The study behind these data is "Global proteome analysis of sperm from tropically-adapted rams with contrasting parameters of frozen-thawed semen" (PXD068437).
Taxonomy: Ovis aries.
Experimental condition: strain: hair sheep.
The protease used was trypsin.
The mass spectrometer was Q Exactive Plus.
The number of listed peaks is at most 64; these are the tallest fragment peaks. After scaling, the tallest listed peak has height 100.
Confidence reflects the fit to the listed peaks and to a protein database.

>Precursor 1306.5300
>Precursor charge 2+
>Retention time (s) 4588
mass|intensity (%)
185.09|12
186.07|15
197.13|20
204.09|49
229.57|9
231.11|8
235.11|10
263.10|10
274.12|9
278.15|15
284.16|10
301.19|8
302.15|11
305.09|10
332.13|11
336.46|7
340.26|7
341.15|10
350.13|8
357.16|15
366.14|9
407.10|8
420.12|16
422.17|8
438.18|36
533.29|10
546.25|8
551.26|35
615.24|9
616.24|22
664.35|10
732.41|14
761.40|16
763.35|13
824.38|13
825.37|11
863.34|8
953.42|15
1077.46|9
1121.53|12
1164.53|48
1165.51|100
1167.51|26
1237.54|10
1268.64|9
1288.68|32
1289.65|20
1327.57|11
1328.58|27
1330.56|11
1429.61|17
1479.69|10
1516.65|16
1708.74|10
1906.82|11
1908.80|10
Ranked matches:
1. DFSPVC(cam)GSDMSTYPN(deam)EC(cam)ILC(cam)MK: 0.98
Formula: C108H166N26O39S5
Theoretical neutral mass: 2611.0409 Da
Explained intensity: 43%
Cleavages seen: 13 of 21
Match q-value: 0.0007
Residues the ladder does not order: D1-F2, P4-V5, C6-M10, P14-N15, M21-K22
Fragment annotation: 1165.51 y9; 438.18 y3; 551.26 y4; 1328.58 y10; 616.24 int PVC(cam)GSD; 1429.61 y11; 1516.65 y12; 357.16 int PVC(cam); 953.42 y7; 278.15 y2; 824.38 y6; 332.13 b3-H2O; 284.16 int SPV; 263.10 b2; 664.35 y5; 235.11 a2; 615.24 int PN(deam)EC(cam)I; 350.13 b3; 546.25 b5